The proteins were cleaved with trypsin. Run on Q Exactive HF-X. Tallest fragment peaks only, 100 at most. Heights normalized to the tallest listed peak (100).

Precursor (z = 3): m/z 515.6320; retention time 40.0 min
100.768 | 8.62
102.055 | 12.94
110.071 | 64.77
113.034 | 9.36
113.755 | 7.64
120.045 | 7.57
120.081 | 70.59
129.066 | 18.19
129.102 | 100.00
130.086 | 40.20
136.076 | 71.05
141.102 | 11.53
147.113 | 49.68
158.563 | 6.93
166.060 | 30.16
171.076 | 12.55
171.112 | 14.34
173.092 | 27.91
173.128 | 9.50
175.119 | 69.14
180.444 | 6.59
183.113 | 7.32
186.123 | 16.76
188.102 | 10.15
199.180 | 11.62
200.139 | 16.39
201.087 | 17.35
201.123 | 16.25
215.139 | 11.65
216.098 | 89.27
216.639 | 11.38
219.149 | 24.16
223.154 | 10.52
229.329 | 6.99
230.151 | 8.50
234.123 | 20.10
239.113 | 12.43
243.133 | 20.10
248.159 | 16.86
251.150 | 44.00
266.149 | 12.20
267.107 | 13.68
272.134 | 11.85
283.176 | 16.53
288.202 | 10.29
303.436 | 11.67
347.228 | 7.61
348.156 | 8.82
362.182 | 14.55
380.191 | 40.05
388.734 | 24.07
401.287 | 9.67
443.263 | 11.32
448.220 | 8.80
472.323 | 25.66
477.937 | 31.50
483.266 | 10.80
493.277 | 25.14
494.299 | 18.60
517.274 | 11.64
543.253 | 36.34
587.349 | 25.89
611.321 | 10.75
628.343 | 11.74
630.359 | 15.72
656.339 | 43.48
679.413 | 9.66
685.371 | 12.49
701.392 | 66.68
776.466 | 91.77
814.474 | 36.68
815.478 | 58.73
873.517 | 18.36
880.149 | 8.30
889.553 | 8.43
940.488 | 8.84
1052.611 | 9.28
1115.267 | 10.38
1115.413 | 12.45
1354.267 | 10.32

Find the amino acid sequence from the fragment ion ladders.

With m/z 515.6320 and charge 3+, the precursor has a neutral mass of 1543.874 Da.

y series from the C-terminal end, starting value H2O + H+ (19.018):
y1 147.113: +128.095 = K
y3 347.228: +200.115 = a gap (could be L/I + S, or T + V, in either order)
y4 494.299: +147.071 = F
y5 679.413: +185.114 = K(+57.02)
y6 776.466: +97.053 = P
y7 889.553: +113.087 = L/I
y8 1052.611: +163.058 = Y
From: last y ion; to: whole peptide (MH+); difference: 492.27 = an unassigned stretch

b ladder (N-terminus first), start = proton (1.007):
b2 251.150: +250.143 = a gap (could be H + L/I, in either order)
b3 380.191: +129.041 = E
b4 493.277: +113.086 = L/I
b5 656.339: +163.062 = Y

Combined: [gap 250.143]ELYLPK[+57.0215]F[gap 200.115]K. These steps give only the mass of each gap. Read L as L or I.

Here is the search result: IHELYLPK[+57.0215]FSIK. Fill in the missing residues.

250.143 Da is IH, whose residues add up to 250.143.
200.115 Da is SI, whose residues add up to 200.116.
Calculated mass 1543.876 Da; observed 1543.874 Da.

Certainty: high, 90%
Peak identities: 129.102 y1-H2O; 776.466 y6; 136.076 imm Y; 120.081 imm F; 110.071 imm H; 147.113 y1; 251.150 b2; 656.339 b5; 130.086 y1-NH3; 380.191 b3; 543.253 int. HELY; 477.937 y11³⁺; 493.277 b4; 388.734 y6²⁺; 494.299 y4; 630.359 int. PK[+57.0215]FSI; 362.182 b3-H2O; 102.055 imm E; 628.343 a5; 517.274 int. PK[+57.0215]FS; 223.154 a2; 679.413 y5; 1052.611 y8; 889.553 y7; 347.228 y3